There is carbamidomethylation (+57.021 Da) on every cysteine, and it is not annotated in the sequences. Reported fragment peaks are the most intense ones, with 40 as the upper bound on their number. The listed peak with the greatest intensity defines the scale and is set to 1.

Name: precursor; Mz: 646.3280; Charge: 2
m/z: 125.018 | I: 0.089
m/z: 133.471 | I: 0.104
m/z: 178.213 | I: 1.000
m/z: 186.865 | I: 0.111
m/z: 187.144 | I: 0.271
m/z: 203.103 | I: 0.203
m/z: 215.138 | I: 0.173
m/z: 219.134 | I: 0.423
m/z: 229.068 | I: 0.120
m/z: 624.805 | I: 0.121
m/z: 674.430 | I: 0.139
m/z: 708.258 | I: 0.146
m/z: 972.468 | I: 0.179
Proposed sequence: LTNSK[+114.0429]QGETTV
P(correct): 90%
Modifications: a diglycine remnant of ubiquitin on K5
Error: -0.1 ppm
Share of listed intensity explained: 34%
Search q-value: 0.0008
Protein match: Frizzled-1 (FZD1, Q9UP38)
Position in protein: 637-647
Species: Homo sapiens
Observed mass: 1290.641 Da
Stretches of unproven order: L1-T2, N3-E8, T10-V11
Labelled peaks: {"219.134": "y2", "215.138": "b2", "972.468": "b8", "187.144": "a2"}

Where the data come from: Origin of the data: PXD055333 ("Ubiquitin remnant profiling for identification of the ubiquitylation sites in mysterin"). The biological material was derived from Homo sapiens. Recorded for this sample: strain: HEK293T; material: cells; genotype: mysterin RING finger and RZ finger mutant (H4014N/H4509A) overexpression; extract: K-ε-GG ubiquitin remnant peptide enrichment. The protease used was trypsin. Acquired on Orbitrap Fusion Lumos with HCD.